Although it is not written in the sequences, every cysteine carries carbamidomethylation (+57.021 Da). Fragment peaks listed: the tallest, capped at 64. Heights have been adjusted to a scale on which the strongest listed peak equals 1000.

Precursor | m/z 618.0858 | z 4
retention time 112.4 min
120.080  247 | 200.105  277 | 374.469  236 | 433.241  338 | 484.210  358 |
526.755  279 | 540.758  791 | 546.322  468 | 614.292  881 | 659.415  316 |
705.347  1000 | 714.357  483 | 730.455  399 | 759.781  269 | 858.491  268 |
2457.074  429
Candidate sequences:
1. RDGADIHSDLFISIAQAILGGTAK	fairly confident, 90%
Modified residues: none | Chemical formula: C108H177N31O35 | Monoisotopic mass: 2468.3023 Da | Explained intensity: 83% | Backbone bonds with an ion: 9 of 23 | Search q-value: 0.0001 | Neutral mass: 2468.314 Da | Stretches of unproven order: R1-D9, I12-S13, I14-A15, G20-K24
Peak identities:
- imm F, 120.080
- int AQ, 200.105
- y5+, 433.241
- b9++, 484.210
- b10++, 540.758
- y6+, 546.322
- b11++, 614.292
- y7+, 659.415
- b13-H2O++, 705.347
- b13++, 714.357
- y8+, 730.455
- y9+, 858.491

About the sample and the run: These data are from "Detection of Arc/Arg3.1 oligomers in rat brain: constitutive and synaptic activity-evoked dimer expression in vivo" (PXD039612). Sample source (organism): Rattus norvegicus. For digestion, trypsin was used. The peptide ions were fragmented by HCD; the mass spectrometer was Orbitrap Exploris 480.